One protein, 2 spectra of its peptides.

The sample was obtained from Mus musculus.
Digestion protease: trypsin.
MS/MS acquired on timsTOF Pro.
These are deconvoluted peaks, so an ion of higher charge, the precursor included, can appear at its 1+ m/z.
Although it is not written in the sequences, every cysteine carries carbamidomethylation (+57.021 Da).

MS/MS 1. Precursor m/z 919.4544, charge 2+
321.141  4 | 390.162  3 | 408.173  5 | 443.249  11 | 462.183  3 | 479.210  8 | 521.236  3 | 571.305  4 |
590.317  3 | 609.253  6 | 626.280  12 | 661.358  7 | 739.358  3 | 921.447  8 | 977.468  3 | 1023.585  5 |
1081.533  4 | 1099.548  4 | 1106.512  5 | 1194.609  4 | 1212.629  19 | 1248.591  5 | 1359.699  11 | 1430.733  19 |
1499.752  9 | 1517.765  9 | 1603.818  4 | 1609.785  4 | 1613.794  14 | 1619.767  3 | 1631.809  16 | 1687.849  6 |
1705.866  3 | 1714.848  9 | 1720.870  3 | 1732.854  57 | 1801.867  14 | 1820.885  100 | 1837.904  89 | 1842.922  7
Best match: LDK[hydroxyisobutyryl]FAAEHTIFASNTS [high, 90%]
Interpreted peaks:
321.141  4 = y3 | 390.162  3 = y4-H2O | 408.173  5 = y4 | 443.249  11 = b3 | 462.183  3 = y5-NH3 | 479.210  8 = y5 | 521.236  3 = none | 571.305  4 = none |
590.317  3 = b4 | 609.253  6 = y6-NH3 | 626.280  12 = y6 | 661.358  7 = b5 | 739.358  3 = y7 | 921.447  8 = none | 977.468  3 = y9 | 1023.585  5 = none |
1081.533  4 = b9-H2O | 1099.548  4 = b9 | 1106.512  5 = y10 | 1194.609  4 = b10-H2O | 1212.629  19 = b10 | 1248.591  5 = y12 | 1359.699  11 = b11 | 1430.733  19 = b12 |
1499.752  9 = b13-H2O | 1517.765  9 = b13 | 1603.818  4 = a14 | 1609.785  4 = y14 | 1613.794  14 = b14-H2O | 1619.767  3 = none | 1631.809  16 = b14 | 1687.849  6 = none |
1705.866  3 = none | 1714.848  9 = b15-H2O | 1720.870  3 = none | 1732.854  57 = b15 | 1801.867  14 = none | 1820.885  100 = none | 1837.904  89 = precursor | 1842.922  7 = none

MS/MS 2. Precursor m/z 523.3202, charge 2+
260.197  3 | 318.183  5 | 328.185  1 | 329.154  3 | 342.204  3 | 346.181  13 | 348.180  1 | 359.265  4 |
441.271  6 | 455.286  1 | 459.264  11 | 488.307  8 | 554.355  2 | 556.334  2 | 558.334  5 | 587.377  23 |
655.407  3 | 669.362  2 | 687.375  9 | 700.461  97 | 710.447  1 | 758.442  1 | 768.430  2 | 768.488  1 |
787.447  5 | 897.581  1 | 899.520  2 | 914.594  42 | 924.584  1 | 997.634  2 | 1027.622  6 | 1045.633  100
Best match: MK[hydroxyisobutyryl]LVEVIK [high, 90%]
Interpreted peaks:
260.197  3 = y2 | 318.183  5 = a2 | 328.185  1 = internal-VEV | 329.154  3 = b2-NH3 | 342.204  3 = internal-LVE | 346.181  13 = b2 | 348.180  1 = none | 359.265  4 = y3 |
441.271  6 = internal-LVEV | 455.286  1 = none | 459.264  11 = b3 | 488.307  8 = y4 | 554.355  2 = none | 556.334  2 = internal-K[hydroxyisobutyryl]LVE | 558.334  5 = b4 | 587.377  23 = y5 |
655.407  3 = none | 669.362  2 = b5-H2O | 687.375  9 = b5 | 700.461  97 = y6 | 710.447  1 = none | 758.442  1 = none | 768.430  2 = b6-H2O | 768.488  1 = none |
787.447  5 = none | 897.581  1 = none | 899.520  2 = b7 | 914.594  42 = y7 | 924.584  1 = none | 997.634  2 = none | 1027.622  6 = none | 1045.633  100 = precursor

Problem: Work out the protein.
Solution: Hydroxyacyl-coenzyme A dehydrogenase, mitochondrial (Hadh, Q61425).

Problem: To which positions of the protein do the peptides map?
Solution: LDKFAAEHTIFASNTS (134-149), MKLVEVIK (178-185).

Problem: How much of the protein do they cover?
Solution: Coverage 8% (24/314 residues).